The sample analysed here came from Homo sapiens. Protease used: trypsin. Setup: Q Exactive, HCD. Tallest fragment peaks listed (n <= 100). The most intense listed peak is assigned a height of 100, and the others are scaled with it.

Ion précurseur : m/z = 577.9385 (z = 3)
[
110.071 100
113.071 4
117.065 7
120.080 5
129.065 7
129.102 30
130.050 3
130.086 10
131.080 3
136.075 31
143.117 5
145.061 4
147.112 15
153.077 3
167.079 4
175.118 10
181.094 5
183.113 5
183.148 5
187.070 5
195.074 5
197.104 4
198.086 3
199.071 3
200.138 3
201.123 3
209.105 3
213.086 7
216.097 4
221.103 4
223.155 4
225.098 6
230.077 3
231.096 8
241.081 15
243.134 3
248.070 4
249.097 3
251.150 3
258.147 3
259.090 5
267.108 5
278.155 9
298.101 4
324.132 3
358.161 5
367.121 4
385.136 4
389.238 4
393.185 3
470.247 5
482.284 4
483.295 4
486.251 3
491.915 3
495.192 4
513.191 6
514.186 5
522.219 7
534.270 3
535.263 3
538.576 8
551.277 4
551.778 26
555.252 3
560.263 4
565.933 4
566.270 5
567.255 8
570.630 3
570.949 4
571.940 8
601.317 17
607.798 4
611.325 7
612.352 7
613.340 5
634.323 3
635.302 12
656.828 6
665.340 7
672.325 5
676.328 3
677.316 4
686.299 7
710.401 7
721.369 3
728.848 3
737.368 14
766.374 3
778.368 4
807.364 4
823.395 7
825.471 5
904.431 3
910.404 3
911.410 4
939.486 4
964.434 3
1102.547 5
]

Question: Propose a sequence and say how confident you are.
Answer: EEGSQVYNDAHILEK
How sure: high

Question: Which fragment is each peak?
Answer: 110.071 immonium H; 117.065 int(GS-CO); 129.102 y1-H2O; 130.086 y1-NH3; 136.075 immonium Y; 145.061 int(GS); 147.112 y1; 187.070 int(EG); 198.086 int(SQ-H2O); 216.097 int(SQ); 223.155 int(HI-CO); 230.077 int(ND); 231.096 a2; 241.081 b2-H2O; 243.134 int(LE); 251.150 int(HI); 258.147 y2-H2O; 259.090 b2; 298.101 b3-H2O; 385.136 b4-H2O; 389.238 y3; 470.247 y8²⁺; 491.915 y13³⁺; 513.191 b5-H2O; 551.778 y9²⁺; 571.940 parent-H2O³⁺; 601.317 y10²⁺; 656.828 y11-NH3²⁺; 665.340 y11²⁺; 737.368 y13²⁺; 939.486 y8; 1102.547 y9